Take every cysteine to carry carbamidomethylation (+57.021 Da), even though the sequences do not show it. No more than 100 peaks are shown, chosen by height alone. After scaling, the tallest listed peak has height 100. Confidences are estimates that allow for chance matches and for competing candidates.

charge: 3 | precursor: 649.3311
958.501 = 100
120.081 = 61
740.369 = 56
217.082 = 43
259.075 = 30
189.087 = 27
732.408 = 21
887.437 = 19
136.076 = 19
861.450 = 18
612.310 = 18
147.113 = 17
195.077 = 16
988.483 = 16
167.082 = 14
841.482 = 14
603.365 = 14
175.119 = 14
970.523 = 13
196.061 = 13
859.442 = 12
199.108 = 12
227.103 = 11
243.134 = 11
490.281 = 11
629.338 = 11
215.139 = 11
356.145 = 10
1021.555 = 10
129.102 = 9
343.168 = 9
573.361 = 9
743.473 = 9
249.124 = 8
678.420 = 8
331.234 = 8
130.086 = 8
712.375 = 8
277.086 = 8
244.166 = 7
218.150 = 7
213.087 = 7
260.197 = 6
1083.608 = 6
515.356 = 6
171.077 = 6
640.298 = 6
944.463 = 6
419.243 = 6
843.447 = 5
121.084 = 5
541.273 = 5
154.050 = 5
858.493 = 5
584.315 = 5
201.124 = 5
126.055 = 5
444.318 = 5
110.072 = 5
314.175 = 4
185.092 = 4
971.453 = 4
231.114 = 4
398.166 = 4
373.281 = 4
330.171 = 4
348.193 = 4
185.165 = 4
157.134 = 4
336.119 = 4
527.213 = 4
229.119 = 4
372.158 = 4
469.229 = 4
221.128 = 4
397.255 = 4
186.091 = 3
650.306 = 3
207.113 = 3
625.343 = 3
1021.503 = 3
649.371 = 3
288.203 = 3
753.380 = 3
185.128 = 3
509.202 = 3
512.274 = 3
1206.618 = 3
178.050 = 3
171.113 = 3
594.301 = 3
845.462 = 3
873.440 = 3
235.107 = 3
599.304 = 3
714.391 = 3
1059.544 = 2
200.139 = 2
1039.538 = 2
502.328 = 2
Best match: DARPTAQFTPEELAMLR
Estimated confidence: 0.99
PTMs: none
Theoretical neutral mass: 1944.9727 Da
Backbone bonds with an ion: 13 of 16
Measured neutral mass: 1944.971 Da
Residues whose order the peaks leave open: D1-R3, P4-T5
Interpreted peaks: 175.119 y1; 288.203 y2; 419.243 y3; 490.281 y4; 603.365 y5; 732.408 y6; 861.450 y7; 958.501 y8; 1059.544 y9; 1206.618 y10; 343.168 b3; 541.273 b5; 612.310 b6; 740.369 b7; 887.437 b8; 988.483 b9; 714.391 y6-H2O; 843.447 y7-H2O; 594.301 b6-H2O; 971.453 b9-NH3; 584.315 a6; 712.375 a7; 859.442 a8; 157.134 int(LA-CO); 171.113 int(PT-CO); 185.128 int(LA); 199.108 int(PT); 215.139 int(EL-CO); 221.128 int(FT-CO); 227.103 int(PE); 231.114 int(FT-H2O); 243.134 int(EL); 249.124 int(FT); 356.145 int(PEE); 469.229 int(PEEL); 120.081 F immonium; 121.084 F immonium 13C

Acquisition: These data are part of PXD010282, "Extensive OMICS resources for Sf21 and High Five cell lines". Species listed for the study: Spodoptera frugiperda and Trichoplusia ni. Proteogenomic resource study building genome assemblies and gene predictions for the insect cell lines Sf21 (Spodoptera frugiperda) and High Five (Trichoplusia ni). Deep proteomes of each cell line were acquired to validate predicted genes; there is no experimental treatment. The sample: strain: Sf21; material: cells; extract: tryptic peptides, high pH reversed-phase prefractionated; method: MaxQuant Andromeda peak list, HCD FTMS. Proteolysis: trypsin. Processing: isotope clusters collapsed and converted to charge 1; other peaks left as measured.